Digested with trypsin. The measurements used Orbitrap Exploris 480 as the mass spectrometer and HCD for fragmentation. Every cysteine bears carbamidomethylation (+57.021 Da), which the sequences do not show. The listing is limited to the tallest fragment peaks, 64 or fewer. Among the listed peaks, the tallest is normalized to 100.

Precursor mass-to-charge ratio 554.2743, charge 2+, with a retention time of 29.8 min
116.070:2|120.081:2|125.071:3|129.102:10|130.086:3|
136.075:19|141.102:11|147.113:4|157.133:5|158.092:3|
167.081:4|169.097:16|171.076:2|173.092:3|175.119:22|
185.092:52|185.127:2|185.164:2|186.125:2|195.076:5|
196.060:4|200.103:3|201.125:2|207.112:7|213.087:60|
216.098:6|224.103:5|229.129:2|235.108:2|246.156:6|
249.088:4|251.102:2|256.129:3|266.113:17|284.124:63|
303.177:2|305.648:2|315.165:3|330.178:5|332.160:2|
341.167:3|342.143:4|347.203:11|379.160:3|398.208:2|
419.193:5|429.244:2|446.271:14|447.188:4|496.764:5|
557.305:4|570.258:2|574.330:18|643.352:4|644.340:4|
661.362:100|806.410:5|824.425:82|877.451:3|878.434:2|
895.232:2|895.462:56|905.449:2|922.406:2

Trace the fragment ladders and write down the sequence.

Charge 2+ and m/z 554.2743 put the neutral mass of the precursor at 1106.534 Da.

y series, reading in from the C-terminus, initial value water plus a proton (19.018):
y1 175.119: +156.101 = R
y2 246.156: +71.037 = A
y3 347.203: +101.047 = T
y4 446.271: +99.068 = V
y5 574.330: +128.059 = Q
y6 661.362: +87.032 = S
y7 824.425: +163.063 = Y
y8 895.462: +71.037 = A
The gap from the last y ion to the whole peptide (MH+) is 212.08, which corresponds to a mass that would fit D + P

b ladder (N-terminus first), start = proton (1.007):
b2 213.087: +212.080 = a mass that would fit D + P
b3 284.124: +71.037 = A
b4 447.188: +163.064 = Y

Together the steps give [gap 212.080]AYSQVTAR, with each open stretch written as its mass.

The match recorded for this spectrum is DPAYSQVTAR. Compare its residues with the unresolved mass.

212.080: DP, 212.080 by calculation
Whole peptide: calculated 1106.536 Da, measured 1106.534.

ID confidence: very high, 99%
Identified fragments:
imm(Y): 136.075
int. PA-CO: 141.102
y1-NH3: 158.092
int. PA: 169.097
int. TA: 173.092
y1: 175.119
a2: 185.092
b2-H2O: 195.076
int. AY-CO: 207.112
b2: 213.087
int. SQ: 216.098
y2-NH3: 229.129
int. AY: 235.108
y2: 246.156
int. YS: 251.102
a3: 256.129
b3-H2O: 266.113
b3: 284.124
int. SQV: 315.165
y3-NH3: 330.178
int. PAY: 332.160
y3: 347.203
int. YSQ: 379.160
a4: 419.193
y4-NH3: 429.244
y4: 446.271
b4: 447.188
y9^2: 496.764
y5-NH3: 557.305
y5: 574.330
y6-H2O: 643.352
y6-NH3: 644.340
y6: 661.362
y7-H2O: 806.410
y7: 824.425
y8-H2O: 877.451
y8-NH3: 878.434
y8: 895.462